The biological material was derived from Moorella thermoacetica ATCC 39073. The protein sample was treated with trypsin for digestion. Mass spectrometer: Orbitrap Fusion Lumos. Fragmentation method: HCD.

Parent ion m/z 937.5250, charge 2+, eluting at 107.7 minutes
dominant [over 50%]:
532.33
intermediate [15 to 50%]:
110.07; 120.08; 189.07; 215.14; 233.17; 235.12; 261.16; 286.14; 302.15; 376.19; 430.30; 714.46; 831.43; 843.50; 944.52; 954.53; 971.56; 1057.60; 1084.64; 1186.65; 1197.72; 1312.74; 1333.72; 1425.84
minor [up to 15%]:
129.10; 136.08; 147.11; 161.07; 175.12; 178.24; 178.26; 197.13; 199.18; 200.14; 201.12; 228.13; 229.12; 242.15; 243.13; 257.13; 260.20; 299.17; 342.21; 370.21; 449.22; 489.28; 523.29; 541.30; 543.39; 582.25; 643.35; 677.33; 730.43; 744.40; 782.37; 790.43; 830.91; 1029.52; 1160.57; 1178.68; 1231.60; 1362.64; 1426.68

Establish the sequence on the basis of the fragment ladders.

Precursor m/z 937.5250, charge 2+, neutral mass 1873.035 Da.

y series, read from the C-terminus, beginning at water plus a proton (19.018):
y1 147.11: +128.09 = K
y2 260.20: +113.09 = L/I
y4 430.30: +170.10 = a gap that fits A + V, or G + L/I (order open)
y5 543.39: +113.09 = L/I
y7 714.46: +171.07 = a gap that fits G + N (order open)
y8 843.50: +129.04 = E
y9 971.56: +128.06 = Q
y10 1084.64: +113.08 = L/I
y11 1197.72: +113.08 = L/I
y12 1312.74: +115.02 = D
y13 1425.84: +113.10 = L/I
Step from the final y ion to the whole peptide (MH+): 448.20 = an unassigned stretch

Starting from a proton (1.007), the b series reads from the N-terminus:
b2 189.07: +188.06 = a gap that fits G + M, or S + T (order open)
b3 302.15: +113.08 = L/I
b4 449.22: +147.07 = F
b6 677.33: +228.11 = a gap that fits D + L/I, or E + V, or M + P (order open)

Sequence with mass gaps: (188.06 Da)LFLDLLQE(171.07 Da)L(170.10 Da)LK. Each L may be isoleucine.

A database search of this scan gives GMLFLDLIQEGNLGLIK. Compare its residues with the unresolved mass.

188.06 = GM (calculated 188.062)
171.07 = GN (calculated 171.064)
170.10 = GL (calculated 170.106)
The whole peptide comes to 1873.038 Da, against 1873.035 measured.

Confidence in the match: confident
Assigned peaks: 147.11 -> y1 | 260.20 -> y2 | 430.30 -> y4 | 543.39 -> y5 | 714.46 -> y7 | 843.50 -> y8 | 971.56 -> y9 | 1084.64 -> y10 | 1197.72 -> y11 | 1312.74 -> y12 | 1425.84 -> y13 | 189.07 -> b2 | 302.15 -> b3 | 449.22 -> b4 | 677.33 -> b6 | 129.10 -> y1-H2O | 954.53 -> y9-NH3 | 161.07 -> a2 | 342.21 -> int. LDL | 376.19 -> int. FLD | 489.28 -> int. LFLD | 120.08 -> Imm-F